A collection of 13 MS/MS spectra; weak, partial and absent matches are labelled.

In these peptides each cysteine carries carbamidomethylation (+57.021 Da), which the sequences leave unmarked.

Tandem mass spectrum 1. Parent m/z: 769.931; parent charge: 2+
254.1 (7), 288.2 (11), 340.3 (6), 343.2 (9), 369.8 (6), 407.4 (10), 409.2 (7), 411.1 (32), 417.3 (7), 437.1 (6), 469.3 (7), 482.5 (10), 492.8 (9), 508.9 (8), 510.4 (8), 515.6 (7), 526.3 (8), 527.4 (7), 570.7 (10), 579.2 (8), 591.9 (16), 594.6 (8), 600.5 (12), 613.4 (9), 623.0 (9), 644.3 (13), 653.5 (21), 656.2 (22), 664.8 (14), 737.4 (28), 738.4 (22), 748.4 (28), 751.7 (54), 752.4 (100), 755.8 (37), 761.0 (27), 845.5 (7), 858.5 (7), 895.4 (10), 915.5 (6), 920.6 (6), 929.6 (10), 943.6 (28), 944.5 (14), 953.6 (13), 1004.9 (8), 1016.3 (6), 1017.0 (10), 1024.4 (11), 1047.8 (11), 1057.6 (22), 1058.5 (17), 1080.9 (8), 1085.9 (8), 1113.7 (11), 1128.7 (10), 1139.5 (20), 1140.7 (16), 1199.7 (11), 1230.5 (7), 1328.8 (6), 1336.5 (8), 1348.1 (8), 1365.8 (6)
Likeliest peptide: (+26)-ALEAANGELEVKIR - highly likely
PTMs: an acetaldehyde adduct on the N-terminus
Theoretical neutral mass: 1537.8464 Da
Matched intensity: 32%
What each peak is:
b4: 411.1
y8: 943.6
precursor-H2O++: 761.0
y9: 1057.6
b7: 653.5
y9 13C: 1058.5
y8 13C: 944.5
y12++: 664.8
y5: 644.3
y11++: 600.5
b10: 1024.4
y11: 1199.7
y2: 288.2
b9: 895.4
y10: 1128.7
b5: 482.5
b6-NH3: 579.2
y4: 515.6
b3: 340.3
y12: 1328.8

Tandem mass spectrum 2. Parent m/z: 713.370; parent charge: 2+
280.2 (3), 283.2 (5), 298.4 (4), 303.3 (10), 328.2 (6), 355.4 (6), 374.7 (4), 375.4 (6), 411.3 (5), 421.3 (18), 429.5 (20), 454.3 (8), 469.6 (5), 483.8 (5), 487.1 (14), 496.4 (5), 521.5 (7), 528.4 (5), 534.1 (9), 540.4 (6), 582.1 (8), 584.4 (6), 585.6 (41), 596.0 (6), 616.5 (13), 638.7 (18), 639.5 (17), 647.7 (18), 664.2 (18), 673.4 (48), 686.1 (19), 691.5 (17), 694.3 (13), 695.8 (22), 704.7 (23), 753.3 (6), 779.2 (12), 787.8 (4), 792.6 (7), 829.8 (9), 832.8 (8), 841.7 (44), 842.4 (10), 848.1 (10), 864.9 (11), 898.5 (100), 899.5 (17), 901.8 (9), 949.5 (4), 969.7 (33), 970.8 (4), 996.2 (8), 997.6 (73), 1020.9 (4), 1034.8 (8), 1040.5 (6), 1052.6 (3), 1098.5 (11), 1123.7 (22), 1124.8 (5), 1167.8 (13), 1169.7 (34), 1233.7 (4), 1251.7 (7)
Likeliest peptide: LE(me)AEAGPAGELAGAR - highly likely
PTMs: methylation on E2
Theoretical neutral mass: 1424.7260 Da
Matched intensity: 52%
What each peak is:
y10: 898.5
y7: 673.4
y9: 841.7
b6 or y13++: 585.6
y13: 1169.7
y11: 969.7
precursor-H2O++: 704.7
b12: 1123.7
a4: 429.5
y9++: 421.3
y10 13C: 899.5
y6: 616.5
y12: 1098.5
y3: 303.3
b11-H2O: 1034.8
b14: 1251.7
b9-H2O: 792.6
b3: 328.2
b5: 528.4
b12 13C: 1124.8
y11 13C: 970.8
b14-H2O: 1233.7
b11: 1052.6

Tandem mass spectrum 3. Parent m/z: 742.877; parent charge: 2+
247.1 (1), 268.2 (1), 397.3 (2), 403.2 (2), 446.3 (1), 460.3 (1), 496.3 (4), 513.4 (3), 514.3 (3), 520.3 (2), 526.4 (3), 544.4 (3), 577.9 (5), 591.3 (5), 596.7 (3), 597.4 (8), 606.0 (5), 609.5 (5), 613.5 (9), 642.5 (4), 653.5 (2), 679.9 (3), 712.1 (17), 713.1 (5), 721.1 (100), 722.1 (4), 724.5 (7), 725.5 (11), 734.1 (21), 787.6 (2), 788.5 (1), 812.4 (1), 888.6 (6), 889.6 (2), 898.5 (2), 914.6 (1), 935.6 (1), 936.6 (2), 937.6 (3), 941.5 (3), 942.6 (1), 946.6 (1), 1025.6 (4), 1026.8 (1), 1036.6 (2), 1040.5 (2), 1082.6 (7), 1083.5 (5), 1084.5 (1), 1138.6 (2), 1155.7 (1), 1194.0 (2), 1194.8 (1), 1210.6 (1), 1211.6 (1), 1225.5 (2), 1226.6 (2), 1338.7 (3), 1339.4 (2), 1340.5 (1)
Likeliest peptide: (+26)-TFQGHTNEVNAIK - highly likely
PTMs: an acetaldehyde adduct on the N-terminus
Theoretical neutral mass: 1483.7419 Da
Matched intensity: 31%
What each peak is:
precursor-H2O++: 734.1
b11++: 613.5
b5: 597.4
y10: 1082.6
y8: 888.6
y11++: 606.0
y10 13C: 1083.5
y9: 1025.6
b8: 941.5
y5: 544.4
b12: 1338.7
y9++: 513.4
y5-H2O: 526.4
y8 13C: 889.6
y7: 787.6
b11: 1225.5
b9: 1040.5
b11 13C: 1226.6
y7 13C: 788.5
b7: 812.4
b4: 460.3
b8 13C: 942.6

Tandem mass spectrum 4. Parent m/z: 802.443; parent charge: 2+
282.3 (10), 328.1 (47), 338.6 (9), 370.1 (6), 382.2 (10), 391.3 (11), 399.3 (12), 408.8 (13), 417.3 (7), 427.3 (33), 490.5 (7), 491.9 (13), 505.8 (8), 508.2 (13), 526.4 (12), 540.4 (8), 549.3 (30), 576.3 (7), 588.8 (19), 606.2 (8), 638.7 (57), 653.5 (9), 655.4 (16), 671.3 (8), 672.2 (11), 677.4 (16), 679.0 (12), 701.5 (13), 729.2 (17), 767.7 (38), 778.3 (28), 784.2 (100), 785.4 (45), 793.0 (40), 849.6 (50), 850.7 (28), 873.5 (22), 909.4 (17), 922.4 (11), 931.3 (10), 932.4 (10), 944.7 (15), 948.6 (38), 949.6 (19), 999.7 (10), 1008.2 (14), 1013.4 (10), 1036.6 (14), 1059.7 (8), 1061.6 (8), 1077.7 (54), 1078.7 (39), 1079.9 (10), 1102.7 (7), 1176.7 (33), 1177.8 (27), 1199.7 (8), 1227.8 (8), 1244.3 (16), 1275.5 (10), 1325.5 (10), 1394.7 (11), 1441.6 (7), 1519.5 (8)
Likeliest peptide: KQLRAGFFEHLEK picked at isotope +1 - highly likely
PTMs: none
Theoretical neutral mass: 1601.8678 Da
Matched intensity: 20%
What each peak is:
y9 or b9: 1077.7
b6++: 328.1
precursor-H2O++: 793.0
b8: 948.6
y7: 949.6
y5: 655.4
y4 or b4: 526.4
b9-H2O: 1059.7
b3: 370.1

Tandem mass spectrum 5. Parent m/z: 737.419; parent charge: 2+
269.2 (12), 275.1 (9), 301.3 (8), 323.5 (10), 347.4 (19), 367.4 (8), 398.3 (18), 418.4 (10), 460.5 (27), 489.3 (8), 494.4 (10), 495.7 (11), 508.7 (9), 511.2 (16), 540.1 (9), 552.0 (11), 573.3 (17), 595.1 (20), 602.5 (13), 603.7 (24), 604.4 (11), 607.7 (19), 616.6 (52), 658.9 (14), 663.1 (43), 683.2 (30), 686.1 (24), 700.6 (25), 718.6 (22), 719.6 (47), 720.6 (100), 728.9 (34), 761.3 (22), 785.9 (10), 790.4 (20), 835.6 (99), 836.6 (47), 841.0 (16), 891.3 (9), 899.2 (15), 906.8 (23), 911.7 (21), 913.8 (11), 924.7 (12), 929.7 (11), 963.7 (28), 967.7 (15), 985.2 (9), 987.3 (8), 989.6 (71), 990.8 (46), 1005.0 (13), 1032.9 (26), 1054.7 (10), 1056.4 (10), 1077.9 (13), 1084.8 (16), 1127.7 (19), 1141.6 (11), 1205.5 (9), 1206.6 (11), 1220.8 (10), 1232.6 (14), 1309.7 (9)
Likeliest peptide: (+26)-IEEIKDFLLTAR - highly likely
PTMs: an acetaldehyde adduct on the N-terminus
Theoretical neutral mass: 1472.8239 Da
Matched intensity: 35%
What each peak is:
y6: 720.6
y7: 835.6
y7 13C: 836.6
precursor-H2O++: 728.9
y8: 963.7
y4: 460.5
y10++: 603.7
y3: 347.4
b9: 1127.7
b3: 398.3
y5: 573.3
b4: 511.2
b2: 269.2
y7++: 418.4

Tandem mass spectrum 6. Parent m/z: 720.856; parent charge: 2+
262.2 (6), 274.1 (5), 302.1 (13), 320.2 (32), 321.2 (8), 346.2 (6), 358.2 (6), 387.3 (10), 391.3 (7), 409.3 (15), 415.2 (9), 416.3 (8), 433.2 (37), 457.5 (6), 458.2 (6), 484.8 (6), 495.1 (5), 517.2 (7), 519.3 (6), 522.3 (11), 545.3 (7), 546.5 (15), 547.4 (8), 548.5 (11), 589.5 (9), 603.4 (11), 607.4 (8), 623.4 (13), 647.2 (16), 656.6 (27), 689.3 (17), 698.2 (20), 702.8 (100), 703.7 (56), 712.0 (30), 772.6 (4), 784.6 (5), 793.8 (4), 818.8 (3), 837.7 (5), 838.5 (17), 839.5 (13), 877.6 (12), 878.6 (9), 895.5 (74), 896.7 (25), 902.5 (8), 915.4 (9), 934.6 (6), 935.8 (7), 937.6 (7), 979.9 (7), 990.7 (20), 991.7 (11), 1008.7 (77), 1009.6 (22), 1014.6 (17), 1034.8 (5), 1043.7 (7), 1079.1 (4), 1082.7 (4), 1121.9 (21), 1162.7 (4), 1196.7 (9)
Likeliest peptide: (ac)-YNILGTNTIM(ox)DK - more likely than not
What each peak is:
y9: 1008.7
y8: 895.5
b3: 433.2
b2: 320.2
precursor-H2O++: 712.0
y8 13C: 896.7
y9 13C: 1009.6
y10: 1121.9
y9-H2O: 990.7
y7: 838.5
b9-H2O: 1014.6
y3: 409.3
b4: 546.5
y5: 623.4
b2-H2O: 302.1
y8-H2O: 877.6
y9-H2O 13C: 991.7
y4: 522.3
b5: 603.4
b3-H2O: 415.2
y8-H2O 13C: 878.6
b8-NH3: 902.5
y3-H2O: 391.3
y2: 262.2
b10-NH3: 1162.7

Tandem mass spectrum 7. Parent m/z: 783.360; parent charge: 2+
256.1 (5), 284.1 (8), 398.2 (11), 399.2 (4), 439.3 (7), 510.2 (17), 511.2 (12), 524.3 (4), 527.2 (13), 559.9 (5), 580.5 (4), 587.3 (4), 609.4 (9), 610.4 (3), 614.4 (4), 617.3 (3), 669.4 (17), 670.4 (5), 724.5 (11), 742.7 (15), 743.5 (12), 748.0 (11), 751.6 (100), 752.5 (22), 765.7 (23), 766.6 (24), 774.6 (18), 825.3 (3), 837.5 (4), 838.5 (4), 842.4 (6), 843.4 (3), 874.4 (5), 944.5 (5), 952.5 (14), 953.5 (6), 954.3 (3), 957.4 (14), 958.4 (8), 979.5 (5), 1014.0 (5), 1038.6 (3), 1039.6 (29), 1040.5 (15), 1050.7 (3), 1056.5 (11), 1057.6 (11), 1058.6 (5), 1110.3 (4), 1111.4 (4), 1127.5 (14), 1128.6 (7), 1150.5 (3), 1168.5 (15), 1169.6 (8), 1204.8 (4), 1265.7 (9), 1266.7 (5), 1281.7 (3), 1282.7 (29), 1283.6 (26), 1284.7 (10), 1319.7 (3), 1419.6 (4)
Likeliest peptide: (+26)-AWNESDLDVAYEK - more likely than not
What each peak is:
y9: 1039.6
y11: 1282.7
y11 13C: 1283.6
precursor-H2O++: 774.6
b4-NH3 or y4: 510.2
y9 13C: 1040.5
y10: 1168.5
b10: 1127.5
y8: 952.5
b8: 957.4
b4: 527.2
b3: 398.2
y6: 724.5
b9: 1056.5
y5: 609.4
b8 13C: 958.4
y10 13C: 1169.6
b2: 284.1
b10 13C: 1128.6
y3: 439.3
y8 13C: 953.5
b7: 842.4
a2: 256.1
b5: 614.4
b12: 1419.6
y7: 837.5
b3 13C: 399.2
b7-NH3: 825.3
b9-H2O: 1038.6
y10-H2O: 1150.5
y5 13C: 610.4
b7 13C: 843.4

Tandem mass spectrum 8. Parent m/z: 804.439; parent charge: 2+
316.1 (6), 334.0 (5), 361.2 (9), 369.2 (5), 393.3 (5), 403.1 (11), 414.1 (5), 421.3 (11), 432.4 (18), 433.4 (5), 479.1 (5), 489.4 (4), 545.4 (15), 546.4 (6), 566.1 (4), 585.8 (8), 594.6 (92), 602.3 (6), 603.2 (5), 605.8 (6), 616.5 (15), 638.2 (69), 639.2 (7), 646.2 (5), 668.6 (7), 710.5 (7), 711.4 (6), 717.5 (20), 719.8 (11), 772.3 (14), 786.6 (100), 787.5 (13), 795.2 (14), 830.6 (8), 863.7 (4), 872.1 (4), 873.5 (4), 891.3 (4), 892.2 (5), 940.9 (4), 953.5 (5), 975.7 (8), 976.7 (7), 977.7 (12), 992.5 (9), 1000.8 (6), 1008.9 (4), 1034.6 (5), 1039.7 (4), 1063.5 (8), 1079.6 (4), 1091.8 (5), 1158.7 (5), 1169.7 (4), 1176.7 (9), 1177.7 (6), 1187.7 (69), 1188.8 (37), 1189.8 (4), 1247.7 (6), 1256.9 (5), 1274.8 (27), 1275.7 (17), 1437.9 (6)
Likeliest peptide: (ac)-AGYSPIM(ox)LTALATLK - highly likely
PTMs: acetylation on the N-terminus and oxidation on M7
Theoretical neutral mass: 1606.8640 Da
Matched intensity: 62%
What each peak is:
y11++: 594.6
y11: 1187.7
y12++: 638.2
y11 13C: 1188.8
y12: 1274.8
y7: 717.5
y4: 432.4
y12 13C: 1275.7
y6: 616.5
y5: 545.4
y9: 977.7
y13++: 719.8
b4: 421.3
b11: 1176.7
b9: 992.5
y3: 361.2
y8: 830.6
b10: 1063.5
b12: 1247.7
b11 13C: 1177.7
y5 13C: 546.4
y13: 1437.9
y4 13C: 433.4
y12-H2O: 1256.9
a4: 393.3
b11-H2O: 1158.7
b8-H2O: 873.5
y9++: 489.4
y11-H2O: 1169.7

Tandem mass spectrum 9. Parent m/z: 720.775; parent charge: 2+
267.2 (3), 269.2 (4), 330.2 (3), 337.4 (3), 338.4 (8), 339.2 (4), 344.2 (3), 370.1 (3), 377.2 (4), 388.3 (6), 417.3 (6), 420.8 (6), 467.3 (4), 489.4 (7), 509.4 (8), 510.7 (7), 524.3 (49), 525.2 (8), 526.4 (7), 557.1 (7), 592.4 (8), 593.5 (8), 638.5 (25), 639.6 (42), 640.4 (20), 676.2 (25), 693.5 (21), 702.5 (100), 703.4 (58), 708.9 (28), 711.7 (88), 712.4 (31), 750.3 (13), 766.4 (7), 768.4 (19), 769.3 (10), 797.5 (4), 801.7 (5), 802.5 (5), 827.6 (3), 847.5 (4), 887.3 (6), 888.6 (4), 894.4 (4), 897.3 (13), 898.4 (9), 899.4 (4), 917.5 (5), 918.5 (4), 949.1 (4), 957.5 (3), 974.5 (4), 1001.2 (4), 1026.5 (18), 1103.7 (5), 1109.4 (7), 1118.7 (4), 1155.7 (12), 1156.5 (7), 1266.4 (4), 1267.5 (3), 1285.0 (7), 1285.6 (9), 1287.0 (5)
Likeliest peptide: GVEEEEEDGEM(diox)R - highly likely
PTMs: dioxidation on M11
Theoretical neutral mass: 1439.5358 Da
Matched intensity: 41%
What each peak is:
precursor-H2O++: 711.7
y4: 524.3
y5: 639.6
y5 13C: 640.4
y6: 768.4
y8: 1026.5
y7: 897.3
y6-H2O: 750.3
y9: 1155.7
y6 13C: 769.3
y7 13C: 898.4
y2: 338.4
y4 13C: 525.2
y9 13C: 1156.5
b10: 1103.7
b8: 917.5
y3: 467.3
b9: 974.5

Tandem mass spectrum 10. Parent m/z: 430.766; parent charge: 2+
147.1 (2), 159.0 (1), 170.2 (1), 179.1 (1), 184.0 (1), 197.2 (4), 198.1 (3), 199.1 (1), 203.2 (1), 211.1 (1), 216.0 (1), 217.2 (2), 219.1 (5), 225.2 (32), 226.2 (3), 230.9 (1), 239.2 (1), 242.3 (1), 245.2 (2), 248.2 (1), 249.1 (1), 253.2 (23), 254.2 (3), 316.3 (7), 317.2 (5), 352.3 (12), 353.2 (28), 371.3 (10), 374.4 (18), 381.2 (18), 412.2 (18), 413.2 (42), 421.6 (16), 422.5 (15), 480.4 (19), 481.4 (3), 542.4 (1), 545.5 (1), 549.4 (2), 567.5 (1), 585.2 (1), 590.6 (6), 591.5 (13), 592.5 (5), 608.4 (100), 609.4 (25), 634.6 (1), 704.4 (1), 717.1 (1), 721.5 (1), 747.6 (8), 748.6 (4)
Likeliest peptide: no peptide assigned

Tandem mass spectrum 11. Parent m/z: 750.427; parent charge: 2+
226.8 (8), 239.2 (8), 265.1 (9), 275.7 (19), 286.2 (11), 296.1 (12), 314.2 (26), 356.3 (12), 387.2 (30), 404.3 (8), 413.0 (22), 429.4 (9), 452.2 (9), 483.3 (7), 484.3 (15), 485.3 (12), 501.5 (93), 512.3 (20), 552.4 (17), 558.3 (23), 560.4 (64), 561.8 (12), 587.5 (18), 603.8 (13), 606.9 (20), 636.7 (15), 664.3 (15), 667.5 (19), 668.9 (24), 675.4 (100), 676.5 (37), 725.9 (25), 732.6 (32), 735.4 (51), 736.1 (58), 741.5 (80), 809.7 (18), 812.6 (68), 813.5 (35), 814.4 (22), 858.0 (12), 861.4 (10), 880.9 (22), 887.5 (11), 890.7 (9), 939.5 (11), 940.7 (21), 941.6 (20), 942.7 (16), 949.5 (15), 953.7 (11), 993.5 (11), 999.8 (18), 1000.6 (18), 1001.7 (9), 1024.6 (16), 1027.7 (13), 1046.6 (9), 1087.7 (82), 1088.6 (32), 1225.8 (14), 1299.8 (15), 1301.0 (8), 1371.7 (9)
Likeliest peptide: (+26)-SSLVFKPTLPEQK - highly likely
PTMs: an acetaldehyde adduct on the N-terminus
Theoretical neutral mass: 1498.8395 Da
Matched intensity: 41%
What each peak is:
y4: 501.5
y9: 1087.7
precursor-H2O++: 741.5
y7: 812.6
b5: 560.4
y7 13C: 813.5
y9 13C: 1088.6
y3-NH3: 387.2
b3: 314.2
y8: 940.7
b9: 999.8
y11: 1299.8
y4-NH3: 484.3
b11: 1225.8
a3: 286.2
y3: 404.3
y4-H2O: 483.3

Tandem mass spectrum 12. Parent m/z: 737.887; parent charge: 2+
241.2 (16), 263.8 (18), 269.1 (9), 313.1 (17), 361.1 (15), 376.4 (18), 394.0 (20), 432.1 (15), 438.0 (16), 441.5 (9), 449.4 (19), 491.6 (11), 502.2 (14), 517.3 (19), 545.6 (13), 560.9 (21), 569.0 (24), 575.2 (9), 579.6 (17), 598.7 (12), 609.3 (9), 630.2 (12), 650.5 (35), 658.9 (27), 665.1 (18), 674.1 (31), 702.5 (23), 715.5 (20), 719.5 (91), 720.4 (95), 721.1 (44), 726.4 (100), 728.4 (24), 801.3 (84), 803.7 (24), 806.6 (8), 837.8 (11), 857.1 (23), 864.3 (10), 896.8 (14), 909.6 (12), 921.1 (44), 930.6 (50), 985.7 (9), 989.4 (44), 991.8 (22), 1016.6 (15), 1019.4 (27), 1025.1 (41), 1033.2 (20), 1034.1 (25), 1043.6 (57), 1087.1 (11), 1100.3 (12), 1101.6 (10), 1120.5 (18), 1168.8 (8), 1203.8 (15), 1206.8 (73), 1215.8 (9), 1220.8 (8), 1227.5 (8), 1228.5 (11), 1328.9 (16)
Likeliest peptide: (+26)-ELYLEDSPLELK - highly likely
PTMs: an acetaldehyde adduct on the N-terminus
Theoretical neutral mass: 1473.7603 Da
Matched intensity: 25%
What each peak is:
y7: 801.3
y10: 1206.8
y9: 1043.6
y8: 930.6
b5: 674.1
a4: 517.3
a2: 241.2
b3: 432.1
y4: 502.2
b4: 545.6
b2: 269.1
b10: 1215.8

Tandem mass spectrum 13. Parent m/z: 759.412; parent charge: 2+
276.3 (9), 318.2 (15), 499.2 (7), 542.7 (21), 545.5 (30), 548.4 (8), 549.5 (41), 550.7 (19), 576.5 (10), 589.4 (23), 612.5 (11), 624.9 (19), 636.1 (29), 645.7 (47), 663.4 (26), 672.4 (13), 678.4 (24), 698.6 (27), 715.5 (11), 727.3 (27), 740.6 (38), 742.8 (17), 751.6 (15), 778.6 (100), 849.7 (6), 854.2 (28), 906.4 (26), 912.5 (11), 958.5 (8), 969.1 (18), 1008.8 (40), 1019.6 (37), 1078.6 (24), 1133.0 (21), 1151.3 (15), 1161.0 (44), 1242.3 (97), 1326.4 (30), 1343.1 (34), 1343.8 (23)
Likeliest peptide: (+26)-VLFLLGADGGCITR - highly likely
PTMs: an acetaldehyde adduct on the N-terminus
Theoretical neutral mass: 1516.8072 Da
Matched intensity: 36%
What each peak is:
y7: 778.6
y4: 549.5
b7: 740.6
y10: 1019.6
y9: 906.4
y6: 663.4
b13: 1343.8
y5-NH3: 589.4
y4 13C: 550.7
b5: 612.5
b9: 912.5
y2: 276.3
b4: 499.2
y8: 849.7

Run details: The material is from Homo sapiens. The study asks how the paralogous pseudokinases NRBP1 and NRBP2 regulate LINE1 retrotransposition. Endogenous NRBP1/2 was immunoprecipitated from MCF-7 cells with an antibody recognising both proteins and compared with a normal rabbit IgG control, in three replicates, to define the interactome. Digestion of the proteins employed trypsin. MS2 resolution: low (0.5 m/z tolerance).